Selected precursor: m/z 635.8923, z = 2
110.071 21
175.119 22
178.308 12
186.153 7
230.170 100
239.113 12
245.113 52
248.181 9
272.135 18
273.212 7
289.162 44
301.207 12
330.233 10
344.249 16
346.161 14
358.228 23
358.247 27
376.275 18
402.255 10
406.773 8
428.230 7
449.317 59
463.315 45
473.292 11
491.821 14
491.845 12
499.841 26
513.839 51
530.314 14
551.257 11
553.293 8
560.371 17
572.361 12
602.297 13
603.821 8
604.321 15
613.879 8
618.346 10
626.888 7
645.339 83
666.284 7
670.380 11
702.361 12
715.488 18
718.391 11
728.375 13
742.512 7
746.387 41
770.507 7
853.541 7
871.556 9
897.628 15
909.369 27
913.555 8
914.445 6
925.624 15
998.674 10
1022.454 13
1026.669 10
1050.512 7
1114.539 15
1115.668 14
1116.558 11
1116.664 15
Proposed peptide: (+229.16)-QK(+229.16)PITPE (confidence 80%)
Annotation: 230.170 cleaved tag | 245.113 y2 | 330.233 a1 | 346.161 y3 | 358.228 b1 | 463.315 b4²⁺ | 513.839 b5²⁺ | 626.888 p-H2O²⁺ | 715.488 b2 | 897.628 a4 | 913.555 y6 | 925.624 b4 | 998.674 a5 | 1026.669 b5

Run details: Taxonomy: Mus musculus. Sample details: material: jejunal tissue. The peptides come from proteins digested with trypsin. Precursors were fragmented using HCD; instrument: Orbitrap Fusion Lumos.